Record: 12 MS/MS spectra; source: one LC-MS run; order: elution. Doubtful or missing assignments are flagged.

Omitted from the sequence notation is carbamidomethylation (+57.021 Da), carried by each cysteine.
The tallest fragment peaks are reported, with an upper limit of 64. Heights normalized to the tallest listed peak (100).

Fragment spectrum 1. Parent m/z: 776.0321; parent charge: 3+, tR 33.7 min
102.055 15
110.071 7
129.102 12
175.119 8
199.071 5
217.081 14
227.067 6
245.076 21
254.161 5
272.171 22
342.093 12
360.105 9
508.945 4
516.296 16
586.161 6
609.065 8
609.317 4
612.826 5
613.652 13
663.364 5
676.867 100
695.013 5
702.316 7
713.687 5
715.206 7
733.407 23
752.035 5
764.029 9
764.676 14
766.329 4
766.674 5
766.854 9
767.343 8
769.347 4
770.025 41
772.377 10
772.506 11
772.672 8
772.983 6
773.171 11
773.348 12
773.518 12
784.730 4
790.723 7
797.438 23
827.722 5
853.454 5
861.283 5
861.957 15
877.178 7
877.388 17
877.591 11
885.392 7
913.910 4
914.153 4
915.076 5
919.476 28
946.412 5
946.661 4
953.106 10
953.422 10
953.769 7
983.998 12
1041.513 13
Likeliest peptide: EDDEDEQIPSHPPRRPSHGK (0.90)
Chemical formula: C96H148N32O36 | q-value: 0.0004
Annotated peaks: 676.867 y12++, 770.025 parent-H2O+++, 919.476 y16++, 733.407 y13++, 797.438 y14++, 245.076 b2, 516.296 y9++, 102.055 a1, 861.957 y15++, 217.081 a2, 1041.513 y18++, 342.093 b3-H2O, 983.998 y17++, 129.102 y1-H2O, 360.105 b3, 715.206 b6-H2O, 110.071 imm. H, 586.161 b5-H2O, 227.067 b2-H2O, 861.283 b7, 853.454 y15-NH3++, 663.364 y6-H2O, 254.161 PR internal

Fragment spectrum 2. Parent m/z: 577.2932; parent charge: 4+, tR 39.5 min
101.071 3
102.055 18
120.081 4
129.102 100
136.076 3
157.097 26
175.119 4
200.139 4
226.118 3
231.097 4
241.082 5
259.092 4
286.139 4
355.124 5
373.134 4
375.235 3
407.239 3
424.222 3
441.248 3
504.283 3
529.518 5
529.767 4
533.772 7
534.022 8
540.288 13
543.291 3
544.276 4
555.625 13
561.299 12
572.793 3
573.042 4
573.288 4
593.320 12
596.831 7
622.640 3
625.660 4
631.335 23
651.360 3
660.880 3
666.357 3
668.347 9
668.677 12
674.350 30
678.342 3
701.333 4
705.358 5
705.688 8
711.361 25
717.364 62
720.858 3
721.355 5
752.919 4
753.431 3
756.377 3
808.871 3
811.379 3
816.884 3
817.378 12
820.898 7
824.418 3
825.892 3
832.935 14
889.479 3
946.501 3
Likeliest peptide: KPSQPQEAEERPSE(-18.01)GIGETVR (0.30) / KPSQPQEAEERPS(-18.01)EGIGETVR (0.25) / KPSQPQEAE(-18.01)ERPSEGIGETVR (0.15) / KPSQPQEAEE(-18.01)RPSEGIGETVR (0.15) / something unlisted (0.15)
Annotated peaks (top candidate): 157.097 b3++, 102.055 imm. E, 561.299 y5, 820.898 y15++, 721.355 y13++ isotope, 175.119 y1, 544.276 y5-NH3, 573.288 parent-H2O++++ 2nd isotope, 573.042 parent-H2O++++ isotope, 756.377 y14++, 375.235 y3, 441.248 b4, 543.291 y5-H2O, 101.071 imm. Q, 720.858 y13++, 572.793 parent-H2O++++, 424.222 b4-NH3, 666.357 b6, 816.884 b15++, 622.640 y17+++, 504.283 y4

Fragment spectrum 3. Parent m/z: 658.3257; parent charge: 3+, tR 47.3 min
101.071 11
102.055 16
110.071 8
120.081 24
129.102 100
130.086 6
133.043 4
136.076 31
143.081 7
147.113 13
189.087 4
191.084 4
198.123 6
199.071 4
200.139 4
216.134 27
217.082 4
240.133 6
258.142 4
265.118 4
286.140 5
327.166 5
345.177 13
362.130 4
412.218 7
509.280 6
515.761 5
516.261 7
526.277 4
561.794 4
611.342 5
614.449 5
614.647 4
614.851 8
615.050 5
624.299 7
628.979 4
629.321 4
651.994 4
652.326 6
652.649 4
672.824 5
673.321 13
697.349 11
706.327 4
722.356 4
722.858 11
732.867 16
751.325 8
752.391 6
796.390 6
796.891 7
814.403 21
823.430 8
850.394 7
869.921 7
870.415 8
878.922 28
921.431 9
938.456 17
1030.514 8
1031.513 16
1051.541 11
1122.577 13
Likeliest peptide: YLHHRGSSIAVNATTGCK selected as M+1 (0.50) / YLHHRGSSIAVN(+0.98)ATTGCK (0.10) / something unlisted (0.40)
Annotated peaks (top candidate): 129.102 y1-H2O, 136.076 imm. Y, 938.456 b8, 147.113 y1, 1122.577 b10, 345.177 GSSI internal, 1051.541 b9, 921.431 y9, 110.071 imm. H, 624.299 y13-H2O++, 796.891 b15-NH3++ isotope, 796.390 b15-NH3++, 130.086 y1-NH3, 652.326 parent-NH3+++, 651.994 parent-H2O+++, 526.277 b9++, 561.794 b10++, 133.043 imm. C(cam)

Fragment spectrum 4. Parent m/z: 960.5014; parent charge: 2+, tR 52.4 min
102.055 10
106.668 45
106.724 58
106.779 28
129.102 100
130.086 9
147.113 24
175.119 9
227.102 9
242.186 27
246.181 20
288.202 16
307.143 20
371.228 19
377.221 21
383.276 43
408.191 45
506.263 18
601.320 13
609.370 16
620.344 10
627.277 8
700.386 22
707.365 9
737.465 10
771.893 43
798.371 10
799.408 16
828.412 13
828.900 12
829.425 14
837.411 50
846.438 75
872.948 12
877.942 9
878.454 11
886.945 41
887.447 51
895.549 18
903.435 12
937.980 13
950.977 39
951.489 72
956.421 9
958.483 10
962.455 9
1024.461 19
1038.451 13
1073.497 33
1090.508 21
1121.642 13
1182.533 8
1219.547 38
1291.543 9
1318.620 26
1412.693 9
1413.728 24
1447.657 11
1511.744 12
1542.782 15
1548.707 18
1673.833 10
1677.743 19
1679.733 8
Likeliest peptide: RLLPEKGTPEYEEMVK selected as M+1 (0.99)
Chemical formula: C85H139N21O27S | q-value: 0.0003
Annotated peaks: 129.102 y1-H2O, 951.489 parent-NH3++, 887.447 b15++ isotope, 837.411 b14++, 771.893 b13++, 383.276 b3, 886.945 b15++, 1413.728 b12, 147.113 y1, 377.221 y3, 246.181 y2, 1024.461 y8, 506.263 y4, 609.370 b5, 1542.782 b13, 828.412 b14-H2O++, 828.900 b14-NH3++, 872.948 y15-H2O++, 102.055 imm. E, 1673.833 b14, 798.371 y6, 737.465 b6, 877.942 b15-H2O++, 707.365 b12++, 130.086 y1-NH3, 1182.533 y10

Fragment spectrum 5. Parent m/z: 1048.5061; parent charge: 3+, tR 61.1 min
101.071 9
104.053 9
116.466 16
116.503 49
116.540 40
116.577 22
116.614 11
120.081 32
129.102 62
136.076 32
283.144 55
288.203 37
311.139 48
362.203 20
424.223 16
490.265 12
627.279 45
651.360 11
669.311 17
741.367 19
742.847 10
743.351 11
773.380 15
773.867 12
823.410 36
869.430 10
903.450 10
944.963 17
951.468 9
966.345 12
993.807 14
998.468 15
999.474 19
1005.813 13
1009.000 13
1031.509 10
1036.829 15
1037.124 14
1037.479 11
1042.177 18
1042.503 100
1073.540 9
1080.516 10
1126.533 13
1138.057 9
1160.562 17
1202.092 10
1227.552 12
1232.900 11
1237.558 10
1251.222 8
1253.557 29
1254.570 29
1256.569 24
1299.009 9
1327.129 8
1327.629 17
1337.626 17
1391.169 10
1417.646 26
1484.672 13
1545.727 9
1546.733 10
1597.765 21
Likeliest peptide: RFYLAGN(+0.98)QEQEFLKYQQEQGGHQSQK selected as M+1 (0.90)
Chemical formula: C138H204N40O45
Annotated peaks: 1042.503 parent-NH3+++, 129.102 y1-H2O, 283.144 FY-CO internal, 311.139 FY internal, 823.410 b7, 120.081 imm. F, 136.076 imm. Y, 1254.570 y11, 1417.646 y12, 1597.765 b13, 362.203 y3, 741.367 y7, 999.474 y9 isotope, 1042.177 parent-H2O+++, 1327.629 b22++ isotope, 944.963 b15++, 1337.626 b11, 669.311 b11++, 1160.562 y19++, 424.223 FYL internal, 998.468 y9, 773.380 y13++, 1484.672 b12, 1126.533 y10, 1009.000 b16++, 490.265 y4, 743.351 b12++ isotope, 651.360 b5, 869.430 y8, 1391.169 b23++, 1237.558 y11-NH3, 903.450 y15++, 742.847 b12++, 1546.733 y13 isotope, 1080.516 b9, 101.071 imm. Q, 951.468 b8, 1545.727 y13, 1327.129 b22++

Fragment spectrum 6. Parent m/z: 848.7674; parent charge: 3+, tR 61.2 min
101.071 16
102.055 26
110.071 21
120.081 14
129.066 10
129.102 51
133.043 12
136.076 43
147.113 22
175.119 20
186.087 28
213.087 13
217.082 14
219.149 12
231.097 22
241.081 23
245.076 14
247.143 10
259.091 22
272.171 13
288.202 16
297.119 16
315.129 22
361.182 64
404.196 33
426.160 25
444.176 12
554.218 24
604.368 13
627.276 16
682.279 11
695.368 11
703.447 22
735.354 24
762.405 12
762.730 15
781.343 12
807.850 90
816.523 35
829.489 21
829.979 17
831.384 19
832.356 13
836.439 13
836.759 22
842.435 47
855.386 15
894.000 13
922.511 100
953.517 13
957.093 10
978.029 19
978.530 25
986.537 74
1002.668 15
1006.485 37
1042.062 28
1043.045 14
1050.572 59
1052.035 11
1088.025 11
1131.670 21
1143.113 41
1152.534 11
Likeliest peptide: EEGQQQGEERLQESVIVEISKK selected as M+1 (0.99)
Chemical formula: C106H179N31O41 | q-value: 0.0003
Annotated peaks: 922.511 y16++, 986.537 y17++, 1050.572 y18++, 129.102 y1-H2O, 842.435 parent-H2O+++, 1143.113 y20++, 816.523 y7, 1042.062 y18-NH3++, 186.087 GQ internal, 102.055 a1, 978.530 y17-NH3++ isotope, 426.160 b4-H2O, 554.218 b5-H2O, 241.081 b2-H2O, 703.447 y6, 315.129 EGQ internal, 259.091 b2, 231.097 a2, 147.113 y1, 829.489 y14++, 1131.670 y10, 978.029 y17-NH3++, 297.119 EGQ-H2O internal, 101.071 imm. Q, 855.386 b15-H2O++, 217.082 ES internal, 894.000 y15++, 604.368 y5, 444.176 b4, 682.279 b6-H2O

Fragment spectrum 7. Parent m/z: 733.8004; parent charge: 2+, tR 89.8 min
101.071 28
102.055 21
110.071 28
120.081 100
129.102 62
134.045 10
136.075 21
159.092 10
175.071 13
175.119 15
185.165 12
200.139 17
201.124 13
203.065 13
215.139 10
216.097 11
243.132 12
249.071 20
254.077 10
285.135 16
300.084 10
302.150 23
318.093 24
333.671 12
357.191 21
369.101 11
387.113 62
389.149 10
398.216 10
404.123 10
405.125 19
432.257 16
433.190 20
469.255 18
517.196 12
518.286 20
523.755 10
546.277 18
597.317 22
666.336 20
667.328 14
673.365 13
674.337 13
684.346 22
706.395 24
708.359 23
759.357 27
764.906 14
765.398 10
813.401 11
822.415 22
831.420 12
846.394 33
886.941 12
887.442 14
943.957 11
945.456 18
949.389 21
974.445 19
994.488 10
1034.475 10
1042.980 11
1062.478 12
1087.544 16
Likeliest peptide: FGPMIQCDLSS(-18.01)DD (0.85) / something unlisted (0.15)
Chemical formula: C61H91N15O23S2 | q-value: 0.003
Annotated peaks: 120.081 imm. F, 387.113 y4-H2O, 101.071 imm. Q, 318.093 y3, 302.150 b3, 949.389 b8, 249.071 y2, 433.190 b4, 405.125 y4, 546.277 b5, 674.337 b6, 1062.478 b9, 300.084 y3-H2O, 134.045 y1, 404.123 QCD internal, 1034.475 a9, 389.149 CDL internal

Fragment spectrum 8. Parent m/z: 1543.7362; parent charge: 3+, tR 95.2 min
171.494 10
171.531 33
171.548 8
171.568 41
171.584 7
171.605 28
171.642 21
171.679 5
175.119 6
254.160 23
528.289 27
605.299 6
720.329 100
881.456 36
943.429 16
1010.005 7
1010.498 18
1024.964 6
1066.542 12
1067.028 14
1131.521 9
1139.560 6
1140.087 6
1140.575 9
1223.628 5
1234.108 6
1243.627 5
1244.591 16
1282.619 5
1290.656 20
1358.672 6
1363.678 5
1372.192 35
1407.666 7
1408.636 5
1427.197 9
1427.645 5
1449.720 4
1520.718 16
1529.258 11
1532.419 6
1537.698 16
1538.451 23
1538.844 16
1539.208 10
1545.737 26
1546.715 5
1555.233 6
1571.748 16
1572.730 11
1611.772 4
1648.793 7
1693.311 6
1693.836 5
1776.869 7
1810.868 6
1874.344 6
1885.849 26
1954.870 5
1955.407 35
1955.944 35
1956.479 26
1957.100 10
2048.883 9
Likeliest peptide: RPSYTN(+0.98)GPQEIYIQQGKGIFGMIYPGCPSTFEEPQQPQQR selected as M+1 (0.90)
Chemical formula: C205H307N55O64S2
Annotated peaks: 720.329 b6, 881.456 y7, 1372.192 b24++, 528.289 y4, 1545.737 y27-H2O++, 1885.849 y16, 254.160 b2, 1290.656 b23++, 1010.498 y8, 1244.591 b11, 1537.698 parent-NH3+++, 1571.748 y13, 943.429 y16++, 1520.718 b13, 1066.542 b19++, 1529.258 b27++, 1131.521 b10, 2048.883 y17, 1776.869 b15, 1010.005 b18++, 1648.793 b14, 1407.666 b12, 1024.964 y17++, 1874.344 b33++, 1234.108 b22++, 175.119 y1, 1139.560 y9, 1140.087 b20++, 605.299 b5, 1363.678 b24-NH3++

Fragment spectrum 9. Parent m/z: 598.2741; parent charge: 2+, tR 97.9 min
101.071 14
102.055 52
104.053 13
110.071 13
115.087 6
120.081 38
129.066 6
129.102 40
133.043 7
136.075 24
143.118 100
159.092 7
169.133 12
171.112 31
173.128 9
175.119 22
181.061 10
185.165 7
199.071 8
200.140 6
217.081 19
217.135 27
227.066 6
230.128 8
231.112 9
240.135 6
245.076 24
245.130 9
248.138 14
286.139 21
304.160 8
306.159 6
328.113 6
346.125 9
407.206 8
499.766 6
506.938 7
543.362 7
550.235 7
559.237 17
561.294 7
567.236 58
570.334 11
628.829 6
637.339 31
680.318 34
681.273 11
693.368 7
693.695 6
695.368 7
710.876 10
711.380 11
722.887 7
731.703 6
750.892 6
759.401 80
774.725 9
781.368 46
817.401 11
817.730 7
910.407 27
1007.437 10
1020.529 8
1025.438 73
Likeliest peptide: GIDETICTMR (0.99)
Chemical formula: C47H82N14O18S2 | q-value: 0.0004
Annotated peaks: 143.118 a2, 1025.438 y8, 567.236 y4, 102.055 imm. E, 781.368 y6, 680.318 y5, 171.112 b2, 910.407 y7, 175.119 y1, 286.139 b3, 104.053 imm. M, 346.125 DET internal, 407.206 y3, 133.043 imm. C(cam), 328.113 DET-H2O internal, 306.159 y2

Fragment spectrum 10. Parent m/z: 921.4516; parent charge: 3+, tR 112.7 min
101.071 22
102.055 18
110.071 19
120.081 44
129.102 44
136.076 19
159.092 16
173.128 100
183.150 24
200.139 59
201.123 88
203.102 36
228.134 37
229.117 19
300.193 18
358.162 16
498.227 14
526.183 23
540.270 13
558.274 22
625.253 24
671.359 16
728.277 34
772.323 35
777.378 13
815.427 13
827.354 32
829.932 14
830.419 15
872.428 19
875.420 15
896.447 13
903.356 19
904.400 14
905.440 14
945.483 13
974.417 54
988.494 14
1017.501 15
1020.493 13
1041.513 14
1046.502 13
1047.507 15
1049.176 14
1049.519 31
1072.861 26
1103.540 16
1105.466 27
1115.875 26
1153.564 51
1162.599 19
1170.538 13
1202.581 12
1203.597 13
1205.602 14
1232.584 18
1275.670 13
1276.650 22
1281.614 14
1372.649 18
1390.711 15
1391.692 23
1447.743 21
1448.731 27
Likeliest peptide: TVVEEIFSKELDGPIMFVDDSHAPS (0.99)
Chemical formula: C123H188N28O42S | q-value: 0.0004
Annotated peaks: 173.128 a2, 201.123 b2, 974.417 y9, 120.081 imm. F, 203.102 y2, 728.277 y7, 827.354 y8, 1105.466 y10, 558.274 b5, 1447.743 b13, 110.071 imm. H, 229.117 VE internal, 1162.599 b10, 300.193 b3, 102.055 imm. E, 671.359 b6, 358.162 VEE internal, 1390.711 b12, 498.227 y5, 1281.614 y23++, 1046.502 y19++, 1275.670 b11, 540.270 b5-H2O

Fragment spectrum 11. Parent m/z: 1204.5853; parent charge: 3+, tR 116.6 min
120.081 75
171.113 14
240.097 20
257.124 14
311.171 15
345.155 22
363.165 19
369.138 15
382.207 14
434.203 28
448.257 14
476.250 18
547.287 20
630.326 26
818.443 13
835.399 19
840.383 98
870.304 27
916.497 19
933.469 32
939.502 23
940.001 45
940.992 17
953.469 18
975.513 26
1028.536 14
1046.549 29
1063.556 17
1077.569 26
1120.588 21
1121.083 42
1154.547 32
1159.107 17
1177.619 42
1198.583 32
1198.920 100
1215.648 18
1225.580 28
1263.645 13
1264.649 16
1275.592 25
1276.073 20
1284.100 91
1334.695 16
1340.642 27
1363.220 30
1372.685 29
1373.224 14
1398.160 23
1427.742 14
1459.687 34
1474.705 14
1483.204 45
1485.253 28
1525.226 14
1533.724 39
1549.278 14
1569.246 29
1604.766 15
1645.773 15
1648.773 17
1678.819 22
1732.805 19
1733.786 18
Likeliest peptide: unidentified

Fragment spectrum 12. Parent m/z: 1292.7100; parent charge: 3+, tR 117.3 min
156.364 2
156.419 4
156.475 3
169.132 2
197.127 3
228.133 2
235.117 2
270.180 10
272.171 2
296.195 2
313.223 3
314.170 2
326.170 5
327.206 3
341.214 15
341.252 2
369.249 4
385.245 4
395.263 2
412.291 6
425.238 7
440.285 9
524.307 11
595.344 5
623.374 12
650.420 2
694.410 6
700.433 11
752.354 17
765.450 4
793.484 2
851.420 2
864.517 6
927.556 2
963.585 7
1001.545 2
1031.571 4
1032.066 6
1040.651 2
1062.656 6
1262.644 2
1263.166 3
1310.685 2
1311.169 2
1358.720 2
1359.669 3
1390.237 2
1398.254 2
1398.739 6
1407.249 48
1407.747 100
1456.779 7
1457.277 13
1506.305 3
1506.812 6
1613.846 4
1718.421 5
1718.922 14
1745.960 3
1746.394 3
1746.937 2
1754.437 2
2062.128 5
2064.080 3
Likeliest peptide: VGLVAPIDVVVPPGN(+0.98)TGLDPSQTSFFQVLNIPTKINK (0.75) / something unlisted (0.25)
Annotated peaks: 1407.747 y26++, 1718.922 y32++, 1457.277 y27++, 623.374 PIDVVV internal, 524.307 PIDVV internal, 700.433 y6, 270.180 b3, 440.285 b5, 963.585 b10, 425.238 PIDV internal, 412.291 a5, 1506.812 y28++, 864.517 b9, 1062.656 b11, 1032.066 y18++ isotope, 1398.739 y26-H2O++, 2062.128 y18, 326.170 PID internal, 1031.571 y18++, 1613.846 y30++, 369.249 b4, 765.450 b8, 197.127 VP internal, 1310.685 y24++, 1040.651 y9, 169.132 VP-CO internal, 395.263 VVVP internal, 296.195 VVP internal, 228.133 QV internal, 650.420 b7, 1754.437 y33++, 927.556 y8, 341.252 a4, 314.170 DVV internal

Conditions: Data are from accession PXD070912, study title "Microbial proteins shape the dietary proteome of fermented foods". Metaproteomic survey of 17 fermented foods, each analysed in triplicate, to measure how much microbial protein contributes to the food proteome. This subset holds three tempeh runs. Conditions of this sample: material: tempeh; extract: SDS lysate, S-Trap tryptic peptides. The proteins were cleaved with trypsin. Instrument: Orbitrap Exploris 480, HCD.